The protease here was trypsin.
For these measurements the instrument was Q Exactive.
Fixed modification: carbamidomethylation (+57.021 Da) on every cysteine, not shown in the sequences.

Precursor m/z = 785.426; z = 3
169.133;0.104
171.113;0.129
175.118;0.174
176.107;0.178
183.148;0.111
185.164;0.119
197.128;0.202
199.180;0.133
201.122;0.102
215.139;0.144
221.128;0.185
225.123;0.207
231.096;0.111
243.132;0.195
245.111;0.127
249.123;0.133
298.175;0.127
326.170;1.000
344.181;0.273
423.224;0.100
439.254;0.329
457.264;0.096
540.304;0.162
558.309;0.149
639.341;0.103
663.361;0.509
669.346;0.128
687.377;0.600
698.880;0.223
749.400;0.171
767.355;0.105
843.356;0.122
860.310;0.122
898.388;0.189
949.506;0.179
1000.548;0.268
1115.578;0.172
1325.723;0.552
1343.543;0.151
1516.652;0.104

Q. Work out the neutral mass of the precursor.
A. Using (m/z − 1.00728) × 3, the mass is 2353.256 Da.

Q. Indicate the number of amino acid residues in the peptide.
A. Length: 23 residues.

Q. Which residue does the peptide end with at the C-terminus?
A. Arginine, symbol R.

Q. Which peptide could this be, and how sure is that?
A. [+42.0106]-SLTITEVATAPIDGQKPGTSGLR (confidence 0.99)

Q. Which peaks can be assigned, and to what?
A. 175.118 (y1), 687.377 (y7), 1000.548 (y10), 1115.578 (y11), 1325.723 (y13), 663.361 (y13++), 698.880 (y14++), 749.400 (y15++), 949.506 (y19++), 243.132 (b2), 344.181 (b3), 457.264 (b4), 558.309 (b5), 225.123 (b2-H2O), 326.170 (b3-H2O), 439.254 (b4-H2O), 540.304 (b5-H2O), 669.346 (b6-H2O), 215.139 (a2), 171.113 (internal-VA), 231.096 (internal-TE), 639.341 (internal-PIDGQK)